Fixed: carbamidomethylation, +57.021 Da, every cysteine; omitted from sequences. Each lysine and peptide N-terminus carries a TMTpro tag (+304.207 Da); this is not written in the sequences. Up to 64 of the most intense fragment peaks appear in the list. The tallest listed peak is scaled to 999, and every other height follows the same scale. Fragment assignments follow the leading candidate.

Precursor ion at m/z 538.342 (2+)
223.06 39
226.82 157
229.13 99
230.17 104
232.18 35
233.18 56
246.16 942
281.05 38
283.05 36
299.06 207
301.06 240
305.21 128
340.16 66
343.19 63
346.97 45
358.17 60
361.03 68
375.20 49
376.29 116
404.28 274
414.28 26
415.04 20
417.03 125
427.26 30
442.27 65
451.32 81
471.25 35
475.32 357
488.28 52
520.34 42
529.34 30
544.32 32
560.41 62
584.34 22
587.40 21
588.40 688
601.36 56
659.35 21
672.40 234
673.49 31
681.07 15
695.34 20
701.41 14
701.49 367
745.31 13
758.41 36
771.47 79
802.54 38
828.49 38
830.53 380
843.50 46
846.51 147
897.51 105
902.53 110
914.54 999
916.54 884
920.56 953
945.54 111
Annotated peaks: y2-NH3 (229.13), y2 (246.16), tag ion (305.21), y3-NH3 (358.17), y3 (375.20), a1 (376.29), b1 (404.28), int. ALIE (427.26), y4-NH3 (471.25), b2 (475.32), y4 (488.28), precursor-H2O++ (529.34), a3 (560.41), y5-NH3 (584.34), b3 (588.40), y5 (601.36), y6 (672.40), a4 (673.49), b4 (701.49), a5 (802.54), b5 (830.53)
Call: VALIEAR (confident)
PTMs: only the fixed ones
Calculated mass: 1074.6722 Da
Explained intensity: 44%
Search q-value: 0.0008
Precursor neutral mass: 1074.669 Da
Residues the ladder does not order: A6-R7

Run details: The biological source of the sample is Bdellovibrio bacteriovorus HD100. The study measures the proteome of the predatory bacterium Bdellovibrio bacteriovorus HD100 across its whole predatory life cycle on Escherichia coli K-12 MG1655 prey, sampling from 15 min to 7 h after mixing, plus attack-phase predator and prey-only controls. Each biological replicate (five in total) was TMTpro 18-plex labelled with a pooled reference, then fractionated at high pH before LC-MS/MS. Conditions of this sample: strain: HD100 and K-12 MG1655; material: cell pellet; genotype: wild type; medium: Ca/HEPES buffer. The protease here was trypsin. Mass spectrometer used: Orbitrap Fusion Lumos.